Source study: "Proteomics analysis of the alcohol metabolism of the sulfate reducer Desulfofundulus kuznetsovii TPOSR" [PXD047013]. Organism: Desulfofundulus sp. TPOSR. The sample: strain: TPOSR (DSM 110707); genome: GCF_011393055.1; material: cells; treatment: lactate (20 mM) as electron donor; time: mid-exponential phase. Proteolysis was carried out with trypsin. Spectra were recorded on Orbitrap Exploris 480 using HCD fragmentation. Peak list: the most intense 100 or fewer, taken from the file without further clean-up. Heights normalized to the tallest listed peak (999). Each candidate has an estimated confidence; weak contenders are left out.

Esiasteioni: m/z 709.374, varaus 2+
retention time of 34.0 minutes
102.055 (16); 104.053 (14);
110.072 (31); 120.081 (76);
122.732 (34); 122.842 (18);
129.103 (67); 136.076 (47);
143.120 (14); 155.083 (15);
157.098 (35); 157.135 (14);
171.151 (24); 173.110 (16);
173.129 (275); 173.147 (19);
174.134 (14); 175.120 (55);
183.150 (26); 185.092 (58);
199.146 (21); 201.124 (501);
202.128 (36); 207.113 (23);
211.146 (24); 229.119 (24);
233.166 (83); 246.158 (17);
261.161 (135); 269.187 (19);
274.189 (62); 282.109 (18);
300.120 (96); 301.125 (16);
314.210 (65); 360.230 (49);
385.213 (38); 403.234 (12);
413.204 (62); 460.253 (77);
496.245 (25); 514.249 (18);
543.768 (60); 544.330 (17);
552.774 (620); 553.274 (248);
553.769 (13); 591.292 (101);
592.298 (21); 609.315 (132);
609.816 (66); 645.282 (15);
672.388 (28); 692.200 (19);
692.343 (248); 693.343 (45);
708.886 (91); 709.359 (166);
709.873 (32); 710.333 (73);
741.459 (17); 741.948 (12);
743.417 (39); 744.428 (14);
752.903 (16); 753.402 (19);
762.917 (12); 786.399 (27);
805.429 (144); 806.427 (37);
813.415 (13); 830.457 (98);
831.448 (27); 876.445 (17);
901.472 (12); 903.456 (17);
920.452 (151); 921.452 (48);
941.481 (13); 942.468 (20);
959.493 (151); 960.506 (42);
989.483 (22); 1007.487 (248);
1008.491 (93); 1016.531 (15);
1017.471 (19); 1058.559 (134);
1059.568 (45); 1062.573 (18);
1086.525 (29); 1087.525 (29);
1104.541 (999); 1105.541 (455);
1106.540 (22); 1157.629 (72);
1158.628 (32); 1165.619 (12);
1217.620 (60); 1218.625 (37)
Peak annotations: [(175.12, "y1"), (274.19, "y2"), (403.23, "y3"), (460.25, "y4"), (591.29, "y5"), (692.34, "y6"), (805.43, "y7"), (920.45, "y8"), (1007.49, "y9"), (1104.54, "y10"), (552.77, "y10 2+"), (1217.62, "y11"), (609.32, "y11 2+"), (201.12, "b2"), (314.21, "b3"), (989.48, "y9-H2O"), (1086.53, "y10-H2O"), (543.77, "y10-H2O 2+"), (173.13, "a2"), (157.10, "int. PS-CO"), (183.15, "int. LP-CO"), (185.09, "int. PS"), (211.15, "int. LP"), (229.12, "int. DL"), (282.11, "int. PSD-H2O"), (300.12, "int. PSD"), (413.20, "int. LPSD"), (102.06, "imm(E)"), (104.05, "imm(M)"), (174.13, "a2 isotope"), (202.13, "b2 isotope"), (301.13, "int. PSD isotope"), (553.27, "y10 2+ isotope"), (592.30, "y5 isotope"), (609.82, "y11 2+ isotope"), (693.34, "y6 isotope"), (806.43, "y7 isotope"), (921.45, "y8 isotope"), (1008.49, "y9 isotope"), (1087.53, "y10-H2O isotope"), (1105.54, "y10 isotope"), (1106.54, "y10 2nd isotope"), (1218.63, "y11 isotope")]
First choice: SLLPSDLTMGEVR
Posterior probability: 0.99
Alternatives: none close
Calculated monoisotopic mass: 1416.7283 Da
Matched intensity: 71%
Bonds covered: 11 of 12
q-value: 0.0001
Neutral mass: 1416.733 Da